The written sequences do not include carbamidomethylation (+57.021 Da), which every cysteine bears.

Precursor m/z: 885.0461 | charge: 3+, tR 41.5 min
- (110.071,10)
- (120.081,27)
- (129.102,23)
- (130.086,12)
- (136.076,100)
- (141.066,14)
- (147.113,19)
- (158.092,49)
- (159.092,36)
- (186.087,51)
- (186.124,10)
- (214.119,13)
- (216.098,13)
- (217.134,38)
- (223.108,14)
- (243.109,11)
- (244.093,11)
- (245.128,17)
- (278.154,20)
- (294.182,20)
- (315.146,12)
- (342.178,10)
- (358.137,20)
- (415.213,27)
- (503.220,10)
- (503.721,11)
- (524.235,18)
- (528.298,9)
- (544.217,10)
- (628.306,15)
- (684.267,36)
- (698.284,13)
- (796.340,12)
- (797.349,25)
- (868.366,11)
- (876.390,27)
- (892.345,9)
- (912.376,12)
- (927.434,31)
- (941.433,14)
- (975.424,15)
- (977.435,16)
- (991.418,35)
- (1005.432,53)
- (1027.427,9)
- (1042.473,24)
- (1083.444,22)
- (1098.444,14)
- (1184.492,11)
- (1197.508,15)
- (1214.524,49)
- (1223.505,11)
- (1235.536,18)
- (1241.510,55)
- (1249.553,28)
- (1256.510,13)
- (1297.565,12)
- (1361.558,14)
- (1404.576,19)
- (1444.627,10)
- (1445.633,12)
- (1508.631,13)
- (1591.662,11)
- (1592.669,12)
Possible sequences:
  NAGDWQNVIM(ox)FM(ox)GDDGNNNLHMK [0.99]
Calculated mass: 2652.1155 Da
Intensity explained: 40%
Cleavages seen: 12 of 22
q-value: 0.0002
Assignments: 147.113 = y1, 278.154 = y2, 415.213 = y3, 528.298 = y4, 1042.473 = y9, 1214.524 = y11, 1361.558 = y12, 1508.631 = y13, 186.087 = b2, 243.109 = b3, 358.137 = b4, 544.217 = b5, 129.102 = y1-H2O, 130.086 = y1-NH3, 1197.508 = y11-NH3, 1297.565 = y12-CH4SO, 1444.627 = y13-CH4SO, 1591.662 = y14-CH4SO, 868.366 = b8-NH3, 158.092 = a2, 244.093 = internal AGD, 342.178 = internal QNV, 110.071 = imm H, 120.081 = imm F, 159.092 = imm W, 1445.633 = y13-CH4SO 13C, 1592.669 = y14-CH4SO 13C
Apparently also in the isolation window: IDRNETMDPFYGTSNDICDDFK/3 at m/z 885.04, with 294.182 = y2, 524.235 = y4, 628.306 = b5, 684.267 = y5, 797.349 = y6, 912.376 = y7, 975.424 = b8

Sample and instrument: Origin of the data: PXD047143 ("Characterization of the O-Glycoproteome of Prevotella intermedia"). Taxon: Prevotella intermedia ATCC 25611 = DSM 20706. Sample details: strain: ATCC 25611. Digest: trypsin. The measurements were made on Orbitrap Fusion Lumos.